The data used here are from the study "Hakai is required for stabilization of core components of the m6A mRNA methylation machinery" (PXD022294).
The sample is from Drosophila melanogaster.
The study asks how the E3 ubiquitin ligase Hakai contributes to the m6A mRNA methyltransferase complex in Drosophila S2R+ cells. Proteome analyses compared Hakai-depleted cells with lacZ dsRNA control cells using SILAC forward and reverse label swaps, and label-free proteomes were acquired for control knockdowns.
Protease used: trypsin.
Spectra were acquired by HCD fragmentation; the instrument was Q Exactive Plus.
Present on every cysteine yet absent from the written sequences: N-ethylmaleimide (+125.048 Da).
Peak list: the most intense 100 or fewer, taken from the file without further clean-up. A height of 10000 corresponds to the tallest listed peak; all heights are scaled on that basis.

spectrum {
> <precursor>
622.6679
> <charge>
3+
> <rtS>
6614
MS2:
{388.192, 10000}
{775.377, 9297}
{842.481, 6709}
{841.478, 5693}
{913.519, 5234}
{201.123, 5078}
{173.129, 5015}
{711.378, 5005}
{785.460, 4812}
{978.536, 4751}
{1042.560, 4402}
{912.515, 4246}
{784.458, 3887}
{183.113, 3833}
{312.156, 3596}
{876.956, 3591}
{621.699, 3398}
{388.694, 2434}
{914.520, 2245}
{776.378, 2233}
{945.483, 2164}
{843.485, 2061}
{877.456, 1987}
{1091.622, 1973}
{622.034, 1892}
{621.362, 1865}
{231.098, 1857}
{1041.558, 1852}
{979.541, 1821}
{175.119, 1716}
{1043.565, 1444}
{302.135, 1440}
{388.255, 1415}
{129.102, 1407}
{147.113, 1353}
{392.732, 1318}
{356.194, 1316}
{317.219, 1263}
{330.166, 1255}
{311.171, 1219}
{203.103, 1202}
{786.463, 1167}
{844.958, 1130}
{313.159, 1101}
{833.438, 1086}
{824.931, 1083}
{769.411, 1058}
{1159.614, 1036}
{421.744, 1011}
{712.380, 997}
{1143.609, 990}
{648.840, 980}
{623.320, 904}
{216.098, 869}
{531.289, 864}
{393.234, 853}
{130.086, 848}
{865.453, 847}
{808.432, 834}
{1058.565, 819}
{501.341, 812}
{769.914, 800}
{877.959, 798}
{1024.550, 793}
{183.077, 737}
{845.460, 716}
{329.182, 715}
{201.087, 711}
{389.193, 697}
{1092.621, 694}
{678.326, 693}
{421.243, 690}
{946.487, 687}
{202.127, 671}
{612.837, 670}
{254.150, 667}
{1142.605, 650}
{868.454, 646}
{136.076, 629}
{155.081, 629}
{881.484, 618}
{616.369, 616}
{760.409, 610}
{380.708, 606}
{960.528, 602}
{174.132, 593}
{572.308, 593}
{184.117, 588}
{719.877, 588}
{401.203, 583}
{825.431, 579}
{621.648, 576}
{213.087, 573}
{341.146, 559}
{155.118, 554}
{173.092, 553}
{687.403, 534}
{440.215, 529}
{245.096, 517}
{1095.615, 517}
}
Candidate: ISQVAAHTLGIPM[+15.9949]EQVR - 99%
Modifications: oxidation on M13
Molecular formula: C80H136N24O25S
Calculated mass: 1864.9829 Da
Mass error: -0.6 ppm
Taxon: Drosophila melanogaster
Order taken from the database: E14-V16
Ions assigned:
a2 173.129
a2 iso1 174.132
y1 175.119
b2-H2O 183.113
b2-H2O iso1 184.117
b2 201.123
b2 iso1 202.127
int SQ 216.098
int PM[+15.9949] 245.096
b3-H2O 311.171
b3-NH3 312.156
b3-NH3 iso1 313.159
b3 329.182
y6-CH4SO 2+ 356.194
y6 2+ 388.192
y6 2+ iso1 388.694
y6 2+ iso2 389.193
y4 531.289
y11 2+ 648.840
y5 678.326
y6-CH4SO 711.378
y6-CH4SO iso1 712.380
y13 2+ 719.877
y14-H2O 2+ 760.409
y14 2+ 769.411
y14 2+ iso1 769.914
y6 775.377
y6 iso1 776.378
b8 808.432
y15-NH3 2+ 824.931
y15-NH3 2+ iso1 825.431
y15 2+ 833.438
y16-CH4SO 2+ 844.958
y16-CH4SO 2+ iso1 845.460
y16 2+ 876.956
y16 2+ iso1 877.456
y16 2+ iso2 877.959
y8-CH4SO 881.484
y8 945.483
y8 iso1 946.487
b10-H2O 960.528
b10 978.536
b10 iso1 979.541
y9 1058.565
b11 1091.622
b11 iso1 1092.621
y10-CH4SO 1095.615
y10 1159.614